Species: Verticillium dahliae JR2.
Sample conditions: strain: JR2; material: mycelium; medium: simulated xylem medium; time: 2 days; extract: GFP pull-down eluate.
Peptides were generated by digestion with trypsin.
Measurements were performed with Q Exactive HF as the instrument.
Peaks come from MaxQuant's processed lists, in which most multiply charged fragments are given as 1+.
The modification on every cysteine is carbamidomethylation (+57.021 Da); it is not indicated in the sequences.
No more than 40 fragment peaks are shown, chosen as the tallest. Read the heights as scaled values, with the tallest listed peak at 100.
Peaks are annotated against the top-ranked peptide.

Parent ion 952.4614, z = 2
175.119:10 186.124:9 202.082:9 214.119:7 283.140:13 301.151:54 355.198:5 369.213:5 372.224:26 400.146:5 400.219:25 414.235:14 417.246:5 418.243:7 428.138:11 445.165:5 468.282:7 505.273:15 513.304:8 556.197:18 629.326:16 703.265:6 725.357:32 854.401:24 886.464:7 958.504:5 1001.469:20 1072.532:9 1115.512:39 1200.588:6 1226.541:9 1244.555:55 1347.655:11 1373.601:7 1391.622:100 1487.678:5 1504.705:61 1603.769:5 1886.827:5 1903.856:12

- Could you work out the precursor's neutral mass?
  1902.908 Da, calculated as (m/z − 1.00728) × 2.

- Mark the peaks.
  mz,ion
175.12,y1 +R
418.24,y4 +SGV
505.27,y5 +S
725.36,y7 +GY
854.40,y8 +E
1001.47,y9 +F
1115.51,y10 +N
1244.56,y11 +E
1391.62,y12 +F
1504.71,y13 +L
1603.77,y14 +V
301.15,b3 +VSN
400.22,b4 +V
513.30,b5 +L
1226.54,y11-H2O
1373.60,y12-H2O
1487.68,y13-NH3
283.14,b3-H2O
372.22,a4
186.12,internal NV-CO
202.08,internal SN
214.12,internal NV
414.24,internal SNVL

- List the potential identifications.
  VSNVLFENFEGYSSGVR
Estimated confidence: confident, 99%